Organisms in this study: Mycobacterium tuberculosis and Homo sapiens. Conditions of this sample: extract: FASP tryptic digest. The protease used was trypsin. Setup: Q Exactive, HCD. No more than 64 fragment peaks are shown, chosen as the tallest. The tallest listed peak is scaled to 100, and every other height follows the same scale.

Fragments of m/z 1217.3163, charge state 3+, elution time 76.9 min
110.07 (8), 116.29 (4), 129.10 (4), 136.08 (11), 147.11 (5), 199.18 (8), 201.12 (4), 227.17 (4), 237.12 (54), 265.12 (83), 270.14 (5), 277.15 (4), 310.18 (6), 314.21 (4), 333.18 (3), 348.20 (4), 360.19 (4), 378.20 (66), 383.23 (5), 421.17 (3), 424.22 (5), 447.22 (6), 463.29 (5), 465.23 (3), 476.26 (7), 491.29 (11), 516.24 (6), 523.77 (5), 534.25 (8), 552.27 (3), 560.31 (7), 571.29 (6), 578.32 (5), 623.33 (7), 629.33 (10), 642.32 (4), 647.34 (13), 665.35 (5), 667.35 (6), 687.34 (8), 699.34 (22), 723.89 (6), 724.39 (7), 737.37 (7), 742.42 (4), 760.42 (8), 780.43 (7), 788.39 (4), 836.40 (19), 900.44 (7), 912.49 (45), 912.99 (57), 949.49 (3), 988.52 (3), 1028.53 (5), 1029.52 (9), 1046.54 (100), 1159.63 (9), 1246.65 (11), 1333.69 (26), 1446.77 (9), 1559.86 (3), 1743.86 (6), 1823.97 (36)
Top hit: FSLDGKAALTELSLGSAYQAMILGVDSKNIFNFK picked at isotope +1, 30%
Annotated peaks: 147.11 [y1], 912.99 [y16²⁺], 360.19 [b7²⁺], 1246.65 [b12], 1333.69 [b13], 667.35 [b13²⁺], 1446.77 [b14], 723.89 [b14²⁺], 129.10 [y1-H2O], 277.15 [y2-NH3], 136.08 [Imm-Y], 724.39 [b14²⁺ 13C]